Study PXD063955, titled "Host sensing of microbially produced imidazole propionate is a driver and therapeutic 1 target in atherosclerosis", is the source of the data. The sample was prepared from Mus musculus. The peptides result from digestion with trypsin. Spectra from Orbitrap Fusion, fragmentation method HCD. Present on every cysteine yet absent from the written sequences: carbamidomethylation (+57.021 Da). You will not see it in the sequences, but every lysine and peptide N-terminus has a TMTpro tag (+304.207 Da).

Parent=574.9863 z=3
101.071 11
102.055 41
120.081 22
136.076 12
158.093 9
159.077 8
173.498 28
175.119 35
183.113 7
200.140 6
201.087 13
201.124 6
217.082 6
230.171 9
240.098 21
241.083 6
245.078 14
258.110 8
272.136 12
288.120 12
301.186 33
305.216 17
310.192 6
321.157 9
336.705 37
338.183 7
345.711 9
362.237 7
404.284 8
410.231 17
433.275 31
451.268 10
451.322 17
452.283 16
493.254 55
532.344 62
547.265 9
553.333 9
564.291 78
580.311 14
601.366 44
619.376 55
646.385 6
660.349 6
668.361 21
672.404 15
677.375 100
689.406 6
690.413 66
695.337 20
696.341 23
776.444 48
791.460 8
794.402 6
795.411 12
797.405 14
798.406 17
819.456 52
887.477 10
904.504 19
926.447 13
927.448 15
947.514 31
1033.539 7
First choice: GAVSAEQVIAGFNR
Conf.: 99%
PTMs: only the fixed ones
Monoisotopic mass: 1721.9385 Da
Bonds covered: 11 of 13
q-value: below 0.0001
Residues whose order the peaks leave open: G11-N13
Assignments:
101.071 11 imm. Q
102.055 41 imm. E
120.081 22 imm. F
136.076 12 ?
158.093 9 y1-17
159.077 8 SA internal
173.498 28 ?
175.119 35 y1
183.113 7 ?
200.140 6 ?
201.087 13 AE internal
201.124 6 ?
217.082 6 ?
230.171 9 ?
240.098 21 EQ-18 internal
241.083 6 ?
245.078 14 ?
258.110 8 EQ internal
272.136 12 y2-17
288.120 12 SAE internal
301.186 33 ?
305.216 17 tag ion
310.192 6 ?
321.157 9 ?
336.705 37 ?
338.183 7 ?
345.711 9 ?
362.237 7 b1
404.284 8 ?
410.231 17 ?
433.275 31 b2
451.268 10 ?
451.322 17 ?
452.283 16 ?
493.254 55 y4
532.344 62 b3
547.265 9 y5-17
553.333 9 ?
564.291 78 y5
580.311 14 ?
601.366 44 b4-18
619.376 55 b4
646.385 6 ?
660.349 6 y6-17
668.361 21 ?
672.404 15 b5-18
677.375 100 y6
689.406 6 ?
690.413 66 b5
695.337 20 ?
696.341 23 ?
776.444 48 y7
791.460 8 a6
794.402 6 ?
795.411 12 ?
797.405 14 ?
798.406 17 ?
819.456 52 b6
887.477 10 y8-17
904.504 19 y8
926.447 13 ?
927.448 15 ?
947.514 31 b7
1033.539 7 y9